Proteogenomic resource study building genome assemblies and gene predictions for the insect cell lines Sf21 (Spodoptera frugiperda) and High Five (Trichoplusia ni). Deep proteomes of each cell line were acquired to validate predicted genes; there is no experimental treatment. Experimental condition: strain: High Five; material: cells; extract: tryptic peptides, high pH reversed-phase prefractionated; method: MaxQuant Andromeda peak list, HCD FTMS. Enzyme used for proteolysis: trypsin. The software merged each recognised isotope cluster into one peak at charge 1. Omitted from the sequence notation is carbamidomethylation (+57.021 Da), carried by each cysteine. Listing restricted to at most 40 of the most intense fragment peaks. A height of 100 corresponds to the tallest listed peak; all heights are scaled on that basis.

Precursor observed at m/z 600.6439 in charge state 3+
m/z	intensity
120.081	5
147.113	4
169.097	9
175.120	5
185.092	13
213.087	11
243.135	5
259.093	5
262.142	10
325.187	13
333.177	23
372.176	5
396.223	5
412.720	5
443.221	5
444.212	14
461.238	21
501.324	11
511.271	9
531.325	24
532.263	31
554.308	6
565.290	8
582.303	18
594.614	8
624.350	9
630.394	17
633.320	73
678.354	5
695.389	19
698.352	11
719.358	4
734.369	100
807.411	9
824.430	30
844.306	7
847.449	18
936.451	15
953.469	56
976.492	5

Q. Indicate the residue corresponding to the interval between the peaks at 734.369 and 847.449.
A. The spacing of 113.080 matches leucine or isoleucine (L/I), whose residue mass is 113.084.

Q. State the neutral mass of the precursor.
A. Neutral mass = 3 × (m/z − 1.00728) = 1798.910 Da.

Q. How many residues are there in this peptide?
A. Residue count: 16.

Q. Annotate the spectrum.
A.
- y1 +K, 147.113
- y2 +D, 262.142
- y3 +A, 333.177
- y4 +Q, 461.238
- y6 +TA, 633.320
- y7 +T, 734.369
- y8 +L, 847.449
- y9 +E, 976.492
- b2 +AP, 169.097
- b4 +LN, 396.223
- b5 +W, 582.303
- b6 +L, 695.389
- b7 +E, 824.430
- b8 +E, 953.469
- y4-H2O, 443.221
- y4-NH3, 444.212
- b6-NH3, 678.354
- b7-NH3, 807.411
- b8-NH3, 936.451
- a5, 554.308
- internal LE, 243.135
- internal EE, 259.093
- internal PLN, 325.187
- internal LEE, 372.176
- internal PLNWL, 624.350

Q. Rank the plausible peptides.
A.
1) APLNWLEELTTAQADK	very strong

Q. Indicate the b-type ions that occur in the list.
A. b2, b4, b5, b6, b7 and b8.